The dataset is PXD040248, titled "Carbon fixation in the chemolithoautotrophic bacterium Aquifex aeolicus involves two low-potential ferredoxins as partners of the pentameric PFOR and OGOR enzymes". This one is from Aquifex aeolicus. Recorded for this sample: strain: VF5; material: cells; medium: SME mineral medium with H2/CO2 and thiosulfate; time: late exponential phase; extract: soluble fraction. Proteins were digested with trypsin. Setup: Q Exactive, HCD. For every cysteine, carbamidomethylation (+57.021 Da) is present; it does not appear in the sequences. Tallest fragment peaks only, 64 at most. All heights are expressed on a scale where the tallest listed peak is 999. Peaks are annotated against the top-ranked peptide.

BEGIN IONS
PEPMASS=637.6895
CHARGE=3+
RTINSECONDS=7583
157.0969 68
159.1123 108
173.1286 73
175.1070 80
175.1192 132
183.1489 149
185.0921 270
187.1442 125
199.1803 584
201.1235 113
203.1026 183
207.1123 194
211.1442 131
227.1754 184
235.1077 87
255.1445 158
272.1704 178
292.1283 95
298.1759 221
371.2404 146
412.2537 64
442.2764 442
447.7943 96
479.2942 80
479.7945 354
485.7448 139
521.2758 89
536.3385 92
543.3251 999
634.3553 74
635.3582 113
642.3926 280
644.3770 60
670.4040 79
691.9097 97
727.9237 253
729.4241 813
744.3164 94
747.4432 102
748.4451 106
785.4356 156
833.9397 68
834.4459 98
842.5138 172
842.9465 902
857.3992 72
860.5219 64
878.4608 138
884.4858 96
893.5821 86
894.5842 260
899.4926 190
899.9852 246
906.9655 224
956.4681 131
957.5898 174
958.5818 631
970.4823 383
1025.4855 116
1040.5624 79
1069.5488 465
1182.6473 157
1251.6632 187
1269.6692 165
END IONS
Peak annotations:
175.1192 → y1
272.1704 → y2
371.2404 → y3
442.2764 → y4
543.3251 → y5
642.3926 → y6
729.4241 → y7
842.5138 → y8
670.4040 → y12^2+
727.9237 → y13^2+
785.4356 → y14^2+
842.9465 → y15^2+
899.4926 → y16^2+
227.1754 → b2
970.4823 → b8
485.7448 → b8^2+
1069.5488 → b9
1182.6473 → b10
1269.6692 → b11
255.1445 → y2-NH3
833.9397 → y15-H2O^2+
1251.6632 → b11-H2O
199.1803 → a2
173.1286 → int LS-CO
201.1235 → int LS
834.4459 → y15-H2O^2+ isotope
Candidates, best first:
#1 LLDDDRIEVLSVTAVPR: very strong, 99%
Elemental formula: C83H143N23O28 | Monoisotopic mass: 1910.0473 Da | Precursor error: -0.3 ppm | Share of listed intensity explained: 58% | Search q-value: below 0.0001 | From protein: DNA-directed RNA polymerase subunit beta (rpoB, O67762) | Species: Aquifex aeolicus | Order not fixed by the main ion series: R6-E8